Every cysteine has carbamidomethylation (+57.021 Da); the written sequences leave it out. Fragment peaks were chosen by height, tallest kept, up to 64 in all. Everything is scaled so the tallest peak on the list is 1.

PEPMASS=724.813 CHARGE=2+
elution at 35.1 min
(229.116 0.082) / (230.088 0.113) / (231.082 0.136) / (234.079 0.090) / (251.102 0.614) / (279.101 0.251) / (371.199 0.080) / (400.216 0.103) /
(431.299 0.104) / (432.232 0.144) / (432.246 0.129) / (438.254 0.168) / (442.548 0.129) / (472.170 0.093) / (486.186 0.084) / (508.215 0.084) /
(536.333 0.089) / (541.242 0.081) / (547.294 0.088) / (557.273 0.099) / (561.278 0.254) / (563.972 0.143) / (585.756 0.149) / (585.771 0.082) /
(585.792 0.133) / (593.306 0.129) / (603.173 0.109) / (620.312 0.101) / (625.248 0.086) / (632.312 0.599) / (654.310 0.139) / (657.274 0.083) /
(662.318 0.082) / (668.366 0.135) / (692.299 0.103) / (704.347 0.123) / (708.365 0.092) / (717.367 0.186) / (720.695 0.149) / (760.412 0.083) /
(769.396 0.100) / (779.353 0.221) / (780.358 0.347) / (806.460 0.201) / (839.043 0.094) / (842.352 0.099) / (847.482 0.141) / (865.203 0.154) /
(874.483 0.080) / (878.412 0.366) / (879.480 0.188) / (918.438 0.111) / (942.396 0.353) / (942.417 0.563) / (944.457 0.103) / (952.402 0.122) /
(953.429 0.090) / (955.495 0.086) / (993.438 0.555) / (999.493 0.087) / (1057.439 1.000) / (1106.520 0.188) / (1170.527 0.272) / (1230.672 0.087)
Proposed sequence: DYIDYM[+15.9949]AEWAR
Confidence in the match: 0.99
Modified residues: oxidation on M6
Calculated monoisotopic mass: 1447.6078 Da
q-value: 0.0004
Source protein: Lactaldehyde dehydrogenase (aldA, P25553)
Residues: 110-120
Protein's organism: Escherichia coli
Observed mass: 1447.611 Da
Stretches of unproven order: D1-Y2, W9-R11
Peak assignments: 251.102: a2, 279.101: b2, 432.232: y3, 561.278: y4, 585.771: y9++, 632.312: y5, 779.353: y6, 878.412: y7-CH4SO, 942.417: y7, 993.438: y8-CH4SO, 1057.439: y8, 1170.527: y9

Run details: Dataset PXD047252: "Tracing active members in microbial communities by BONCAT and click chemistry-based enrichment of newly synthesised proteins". Species listed for the study: Saccharomyces cerevisiae and Escherichia coli str. K-12 substr. W3110. Sample details: extract: newly synthesised protein eluate (amino acid-blocked streptavidin beads). The proteins were cleaved with trypsin. Run on Bruker Daltonics timsTOF series.